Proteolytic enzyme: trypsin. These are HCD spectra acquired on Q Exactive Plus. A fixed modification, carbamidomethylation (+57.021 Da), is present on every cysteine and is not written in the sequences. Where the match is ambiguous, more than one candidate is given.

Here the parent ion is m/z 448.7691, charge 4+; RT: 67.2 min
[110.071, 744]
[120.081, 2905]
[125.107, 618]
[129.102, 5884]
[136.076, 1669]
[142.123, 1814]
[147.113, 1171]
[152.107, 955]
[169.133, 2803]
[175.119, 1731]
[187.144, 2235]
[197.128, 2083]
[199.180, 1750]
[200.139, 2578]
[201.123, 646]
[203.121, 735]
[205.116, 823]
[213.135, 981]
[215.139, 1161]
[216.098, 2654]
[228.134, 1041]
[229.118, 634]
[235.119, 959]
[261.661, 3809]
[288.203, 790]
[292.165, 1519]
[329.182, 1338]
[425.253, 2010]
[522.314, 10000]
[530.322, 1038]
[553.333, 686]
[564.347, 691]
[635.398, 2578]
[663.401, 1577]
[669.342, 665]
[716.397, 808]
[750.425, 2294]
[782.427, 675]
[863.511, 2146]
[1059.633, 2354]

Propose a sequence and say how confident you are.
LTNIYKPVLDIPHLR (confidence 0.99)

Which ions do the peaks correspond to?
| m/z | ion |
|---|---|
| 175.119 | y1 |
| 288.203 | y2 |
| 213.135 | y3^2+ |
| 522.314 | y4 |
| 261.661 | y4^2+ |
| 635.398 | y5 |
| 750.425 | y6 |
| 863.511 | y7 |
| 1059.633 | y9 |
| 530.322 | y9^2+ |
| 215.139 | b2 |
| 329.182 | b3 |
| 197.128 | b2-H2O |
| 716.397 | b6-NH3 |
| 187.144 | a2 |
| 200.139 | int NI-CO |
| 201.123 | int LD-CO |
| 216.098 | int TN |
| 228.134 | int NI |
| 229.118 | int LD |
| 235.119 | int PH |
| 292.165 | int YK |
| 110.071 | immonium H |
| 136.076 | immonium Y |

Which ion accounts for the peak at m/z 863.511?
Ion: y7. m/z: 863.511. Corresponds to the last 7 residues (LDIPHLR), charge 1+.

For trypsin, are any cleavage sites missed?
No.